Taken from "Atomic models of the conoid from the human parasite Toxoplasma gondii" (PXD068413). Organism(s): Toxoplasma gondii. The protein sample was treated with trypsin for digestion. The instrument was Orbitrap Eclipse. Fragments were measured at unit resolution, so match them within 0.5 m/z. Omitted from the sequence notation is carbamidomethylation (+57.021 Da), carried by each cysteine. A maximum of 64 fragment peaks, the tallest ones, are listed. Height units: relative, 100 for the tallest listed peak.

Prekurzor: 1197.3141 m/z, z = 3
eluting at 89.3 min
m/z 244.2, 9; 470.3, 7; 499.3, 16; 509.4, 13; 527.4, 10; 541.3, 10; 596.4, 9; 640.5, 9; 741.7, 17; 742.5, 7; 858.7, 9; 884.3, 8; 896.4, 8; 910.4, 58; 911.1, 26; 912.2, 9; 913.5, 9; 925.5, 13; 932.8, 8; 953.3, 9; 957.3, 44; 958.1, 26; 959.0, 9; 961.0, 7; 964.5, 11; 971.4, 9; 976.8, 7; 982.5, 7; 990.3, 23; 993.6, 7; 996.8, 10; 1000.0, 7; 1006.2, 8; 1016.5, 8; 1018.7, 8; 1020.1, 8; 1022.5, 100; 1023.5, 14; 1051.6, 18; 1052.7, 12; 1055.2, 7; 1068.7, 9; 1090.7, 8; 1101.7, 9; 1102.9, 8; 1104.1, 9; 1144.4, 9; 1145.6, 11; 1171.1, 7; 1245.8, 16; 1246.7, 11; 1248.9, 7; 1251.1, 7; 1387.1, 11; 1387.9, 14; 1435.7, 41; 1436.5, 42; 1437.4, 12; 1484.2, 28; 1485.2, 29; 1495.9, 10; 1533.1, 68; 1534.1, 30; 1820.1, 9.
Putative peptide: GEGIGLPPPPPAAFPSASKPPEPVVVSTASDAAPLIR
Certainty: strong
Mods: none; Bond coverage: 11 of 36; From protein: Prostaglandin E synthase 2 (TGME49_304660, A0A125YQ14); Species: Toxoplasma gondii; Neutral mass: 3588.920 Da
Annotation: 640.5 = y6, 913.5 = y9, 1101.7 = y11, 1495.9 = y15, 910.4 = y18 2+, 1145.6 = y23 2+, 1387.1 = y28 2+, 1435.7 = y29 2+, 957.3 = y29 3+, 1484.2 = y30 2+, 244.2 = b3, 527.4 = b6, 896.4 = y9-NH3, 509.4 = b6-H2O, 596.4 = a7, 1102.9 = y11 iso1